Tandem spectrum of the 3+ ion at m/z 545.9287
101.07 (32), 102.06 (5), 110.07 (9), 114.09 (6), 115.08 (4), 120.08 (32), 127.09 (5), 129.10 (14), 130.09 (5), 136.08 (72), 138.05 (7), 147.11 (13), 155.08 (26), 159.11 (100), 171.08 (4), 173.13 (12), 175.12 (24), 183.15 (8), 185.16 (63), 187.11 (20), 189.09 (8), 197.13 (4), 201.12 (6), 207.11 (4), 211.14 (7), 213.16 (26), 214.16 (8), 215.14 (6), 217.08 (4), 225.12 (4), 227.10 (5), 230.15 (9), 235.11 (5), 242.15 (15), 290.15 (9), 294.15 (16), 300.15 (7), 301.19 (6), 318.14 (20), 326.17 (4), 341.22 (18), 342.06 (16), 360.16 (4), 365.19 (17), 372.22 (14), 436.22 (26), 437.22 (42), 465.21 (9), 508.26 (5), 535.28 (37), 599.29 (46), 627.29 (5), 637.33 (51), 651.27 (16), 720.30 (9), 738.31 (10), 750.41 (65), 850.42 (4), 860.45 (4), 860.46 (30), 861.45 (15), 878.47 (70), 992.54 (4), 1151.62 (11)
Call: SVPGYFADSLYAAM[Oxidation]K [high, 90%]
Molecular formula: C75H110N16O23S
Precursor mass error: -0.5 ppm
Share of listed intensity explained: 38%
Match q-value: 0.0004
From protein: Annexin (anxa5b, Q803A1)
Protein positions: 242-256
Species: Danio rerio
Stretches of unproven order: S1-V2, P3-L10
Labelled peaks:
| m/z | ion |
|---|---|
| 120.08 | imm F |
| 129.10 | y1-H2O+ |
| 130.09 | y1-NH3+ |
| 136.08 | imm Y |
| 147.11 | y1+ |
| 159.11 | a2+ |
| 187.11 | b2+ |
| 230.15 | y2-CH4SO+ |
| 294.15 | y2+ |
| 300.15 | y5++ |
| 301.19 | y3-CH4SO+ |
| 318.14 | int. PGY |
| 365.19 | y3+ |
| 372.22 | y4-CH4SO+ |
| 436.22 | y4+ |
| 465.21 | int. PGYF |
| 599.29 | y5+ |
| 651.27 | int. PGYFAD |

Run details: The sample was prepared from Danio rerio. Sample details: material: larval heads. The protease used was trypsin. Measurements were performed with Q Exactive as the instrument. Where isotope peaks gave a fragment's charge, it was converted to its singly charged m/z.